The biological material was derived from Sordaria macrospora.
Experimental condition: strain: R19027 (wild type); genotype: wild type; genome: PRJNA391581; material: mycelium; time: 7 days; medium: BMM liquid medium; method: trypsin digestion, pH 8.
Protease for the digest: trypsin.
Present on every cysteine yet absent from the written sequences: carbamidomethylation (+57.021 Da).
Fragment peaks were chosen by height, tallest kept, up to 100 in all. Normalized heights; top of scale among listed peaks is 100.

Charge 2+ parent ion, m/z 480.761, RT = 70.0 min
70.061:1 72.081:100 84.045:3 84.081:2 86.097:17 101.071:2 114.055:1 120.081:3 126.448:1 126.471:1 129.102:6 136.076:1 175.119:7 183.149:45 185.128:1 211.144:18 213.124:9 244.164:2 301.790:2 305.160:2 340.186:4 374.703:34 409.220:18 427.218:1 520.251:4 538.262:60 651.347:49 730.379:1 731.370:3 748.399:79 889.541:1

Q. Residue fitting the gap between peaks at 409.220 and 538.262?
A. The residue matching the gap of 129.042 is glutamate (E), residue mass 129.043.

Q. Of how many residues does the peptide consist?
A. 8 residues.

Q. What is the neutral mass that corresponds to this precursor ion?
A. The value is 959.507 Da, the product of (m/z − 1.00728) and 2.

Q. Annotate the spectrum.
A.
  72.081 V immonium
  84.045 E-H2O immonium
  86.097 L/I immonium
  114.055 b1+
  120.081 F immonium
  175.119 y1+
  183.149 int. PL-CO
  185.128 a2+
  211.144 int. PL
  213.124 b2+
  305.160 y2-NH3+
  340.186 int. PLE
  374.703 y6++
  409.220 y3+
  427.218 int. PLES
  520.251 y4-H2O+
  538.262 y4+
  651.347 y5+
  731.370 y6-NH3+
  748.399 y6+

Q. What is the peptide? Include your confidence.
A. (ac)-AVPLESFR
Match probability: 99%

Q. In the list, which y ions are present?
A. y1, y3, y4, y5 and y6.